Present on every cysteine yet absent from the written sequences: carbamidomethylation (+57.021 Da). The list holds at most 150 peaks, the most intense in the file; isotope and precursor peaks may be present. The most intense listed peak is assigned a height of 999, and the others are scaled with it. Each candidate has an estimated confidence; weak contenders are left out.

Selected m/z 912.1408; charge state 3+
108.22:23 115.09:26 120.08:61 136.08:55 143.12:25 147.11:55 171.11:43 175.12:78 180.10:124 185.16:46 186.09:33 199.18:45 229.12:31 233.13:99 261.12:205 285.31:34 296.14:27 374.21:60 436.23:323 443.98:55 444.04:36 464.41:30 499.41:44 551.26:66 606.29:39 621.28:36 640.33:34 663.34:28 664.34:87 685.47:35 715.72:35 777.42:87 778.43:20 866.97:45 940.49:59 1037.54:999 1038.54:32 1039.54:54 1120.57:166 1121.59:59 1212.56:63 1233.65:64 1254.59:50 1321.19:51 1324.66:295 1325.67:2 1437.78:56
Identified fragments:
* 175.12 = y1 +R
* 436.23 = y3 +FN
* 551.26 = y4 +D
* 664.34 = y5 +I
* 777.42 = y6 +I
* 940.49 = y7 +Y
* 1037.54 = y8 +P
* 171.11 = b2 +IG
* 1324.66 = b14
* 640.33 = y10-18^2
* 143.12 = a2
* 186.09 = internal AN
* 229.12 = internal ID
* 233.13 = internal PY-28
* 261.12 = internal PY
* 296.14 = internal THG
* 374.21 = internal PYI
* 120.08 = F immonium
* 136.08 = Y immonium
* 778.43 = y6 13C
* 1038.54 = y8 13C
* 1325.67 = b14 13C
Leading candidate: IGGEFGVTHGLANAILM[+15.9949]PYIIDFNR
Reliability: 0.90
Modifications: oxidation on M17
Precursor error: +2.1 ppm
Cleavages seen: 9 of 24
Measured neutral mass: 2733.401 Da

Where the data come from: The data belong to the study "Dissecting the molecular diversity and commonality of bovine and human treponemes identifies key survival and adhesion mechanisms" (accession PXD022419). Sample details: material: cell pellet. For digestion, trypsin was used. The experiment used Q Exactive as its mass spectrometer.